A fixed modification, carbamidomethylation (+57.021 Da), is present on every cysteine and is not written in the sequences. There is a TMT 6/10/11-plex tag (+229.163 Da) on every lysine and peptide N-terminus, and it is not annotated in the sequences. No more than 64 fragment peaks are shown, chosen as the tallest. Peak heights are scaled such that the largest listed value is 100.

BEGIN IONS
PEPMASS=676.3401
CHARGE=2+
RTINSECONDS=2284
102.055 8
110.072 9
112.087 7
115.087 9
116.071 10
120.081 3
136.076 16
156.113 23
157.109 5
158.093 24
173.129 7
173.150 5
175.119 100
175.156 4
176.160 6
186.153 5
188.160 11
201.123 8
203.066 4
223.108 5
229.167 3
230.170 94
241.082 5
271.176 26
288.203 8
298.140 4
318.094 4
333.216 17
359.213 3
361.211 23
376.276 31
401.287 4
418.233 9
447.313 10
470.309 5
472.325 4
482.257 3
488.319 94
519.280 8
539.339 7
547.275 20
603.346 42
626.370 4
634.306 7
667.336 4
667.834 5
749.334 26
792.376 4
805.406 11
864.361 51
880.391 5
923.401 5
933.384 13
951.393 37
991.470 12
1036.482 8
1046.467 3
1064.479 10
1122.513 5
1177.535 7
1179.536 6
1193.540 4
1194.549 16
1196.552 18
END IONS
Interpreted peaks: imm. E at 102.055 | imm. R-NH3 at 112.087 | y1-H2O at 157.109 | y1-NH3 at 158.093 | internal SI-CO at 173.129 | y1 at 175.119 | internal SI at 201.123 | internal SD at 203.066 | tag ion at 230.170 | y2-NH3 at 271.176 | y2 at 288.203 | internal SDD at 318.094 | a1 at 333.216 | b1 at 361.211 | y3 at 401.287 | b2 at 418.233 | y4-H2O at 470.309 | y4 at 488.319 | a3 at 519.280 | b3 at 547.275 | y5 at 603.346 | b4 at 634.306 | p-H2O 2+ at 667.336 | p-NH3 2+ at 667.834 | b5 at 749.334 | y7 at 805.406 | b6 at 864.361 | a7 at 923.401 | b7-H2O at 933.384 | b7 at 951.393 | y9 at 991.470 | a8 at 1036.482 | b8-H2O at 1046.467 | b8 at 1064.479
Proposed sequence: MGESDDSILR - near certain
Mods: only the fixed ones | Molecular formula: C52[13C]4H95N14[15N]O21S | Backbone bonds with an ion: 9 of 9 | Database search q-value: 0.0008 | Order taken from the database: none

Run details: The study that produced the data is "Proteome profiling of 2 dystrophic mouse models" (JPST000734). Material from Mus musculus was analysed. Sample conditions: strain: C57BL/6 background; material: tibialis anterior muscle; health: mixed: healthy and Duchenne muscular dystrophy models; multiplexed genotypes: wild type, mdx, mdx52 (3 mice each); fraction: IEF fraction 13. The peptides come from proteins digested with trypsin. Peptides were fragmented with HCD and the spectra were recorded on Q Exactive.